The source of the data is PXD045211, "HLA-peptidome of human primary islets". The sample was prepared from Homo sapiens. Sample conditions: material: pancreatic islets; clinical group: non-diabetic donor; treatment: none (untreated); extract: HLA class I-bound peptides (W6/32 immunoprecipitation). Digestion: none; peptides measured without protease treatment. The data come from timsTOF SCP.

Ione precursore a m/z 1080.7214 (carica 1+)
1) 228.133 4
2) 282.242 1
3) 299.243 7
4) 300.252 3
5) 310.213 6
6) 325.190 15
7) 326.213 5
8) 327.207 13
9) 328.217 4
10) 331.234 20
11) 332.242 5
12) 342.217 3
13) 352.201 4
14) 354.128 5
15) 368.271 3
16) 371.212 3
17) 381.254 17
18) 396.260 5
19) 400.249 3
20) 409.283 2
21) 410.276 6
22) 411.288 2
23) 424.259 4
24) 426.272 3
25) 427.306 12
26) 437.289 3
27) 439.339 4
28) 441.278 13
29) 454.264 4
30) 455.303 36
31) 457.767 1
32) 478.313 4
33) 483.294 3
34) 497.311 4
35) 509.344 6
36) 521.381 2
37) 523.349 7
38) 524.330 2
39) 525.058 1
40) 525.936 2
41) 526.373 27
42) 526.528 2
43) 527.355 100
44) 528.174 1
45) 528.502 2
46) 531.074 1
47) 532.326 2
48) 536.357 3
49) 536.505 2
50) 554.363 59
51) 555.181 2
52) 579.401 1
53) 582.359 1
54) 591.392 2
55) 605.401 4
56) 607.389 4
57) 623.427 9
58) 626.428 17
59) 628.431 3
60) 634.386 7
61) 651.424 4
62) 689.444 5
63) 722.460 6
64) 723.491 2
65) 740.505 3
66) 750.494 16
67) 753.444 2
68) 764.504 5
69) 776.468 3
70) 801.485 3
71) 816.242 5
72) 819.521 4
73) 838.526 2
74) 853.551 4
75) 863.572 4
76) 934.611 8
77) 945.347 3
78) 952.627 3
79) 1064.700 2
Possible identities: {"KVNIVPVIAK": 0.99}
PTMs: none | Elemental formula: C51H93N13O12 | Calculated mass: 1079.7067 Da | Mass error: +6.9 ppm | Share of listed intensity explained: 66% | Source protein: Septin-2 (SEPTIN2, Q15019) | Location: 174-183 | Species: Homo sapiens
Annotation:
mz,ion
527.355,y5
554.363,b5
455.303,b4
526.373,a5
331.234,y3
626.428,y6
381.254,int PVIA
750.494,b7
327.207,int VNI
427.306,a4
623.427,a6
934.611,b9
634.386,b6-NH3
310.213,int IVP
332.242,y3 isotope
651.424,b6
863.572,b8
424.259,int NIVP
853.551,y8
228.133,int NI
426.272,int VNIV
536.357,b5-H2O
342.217,b3
952.627,y9
409.283,int IVPV